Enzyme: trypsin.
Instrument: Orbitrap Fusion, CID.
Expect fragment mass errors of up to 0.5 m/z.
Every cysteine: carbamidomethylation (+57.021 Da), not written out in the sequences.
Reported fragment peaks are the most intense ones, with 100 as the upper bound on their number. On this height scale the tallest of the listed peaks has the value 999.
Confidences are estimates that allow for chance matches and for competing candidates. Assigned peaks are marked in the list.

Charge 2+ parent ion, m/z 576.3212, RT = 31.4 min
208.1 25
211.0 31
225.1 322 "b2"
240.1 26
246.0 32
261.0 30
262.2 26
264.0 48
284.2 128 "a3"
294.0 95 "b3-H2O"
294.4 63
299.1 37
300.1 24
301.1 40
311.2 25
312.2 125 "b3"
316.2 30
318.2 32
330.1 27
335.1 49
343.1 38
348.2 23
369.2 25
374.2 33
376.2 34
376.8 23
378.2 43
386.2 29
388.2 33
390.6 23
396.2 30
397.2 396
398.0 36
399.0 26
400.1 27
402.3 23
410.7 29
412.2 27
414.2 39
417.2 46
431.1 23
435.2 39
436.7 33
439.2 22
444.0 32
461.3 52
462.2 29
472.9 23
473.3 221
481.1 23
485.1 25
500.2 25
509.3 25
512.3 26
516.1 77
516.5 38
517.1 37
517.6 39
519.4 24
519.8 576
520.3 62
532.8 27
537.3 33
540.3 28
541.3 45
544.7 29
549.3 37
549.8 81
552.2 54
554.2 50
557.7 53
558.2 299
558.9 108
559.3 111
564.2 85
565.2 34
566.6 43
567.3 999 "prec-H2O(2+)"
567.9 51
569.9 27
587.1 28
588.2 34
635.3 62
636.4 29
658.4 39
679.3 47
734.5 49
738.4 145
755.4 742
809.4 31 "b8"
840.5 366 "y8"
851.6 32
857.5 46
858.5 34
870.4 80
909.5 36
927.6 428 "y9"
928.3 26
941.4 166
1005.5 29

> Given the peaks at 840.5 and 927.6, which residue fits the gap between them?
gap=87.1; residue=serine (S); residue mass=87.0

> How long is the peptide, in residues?
Number of residues: 11.

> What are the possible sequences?
SHSPSVLTPVK (0.99)

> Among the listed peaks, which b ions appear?
b2, b3 and b8.

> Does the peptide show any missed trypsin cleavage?
No, none.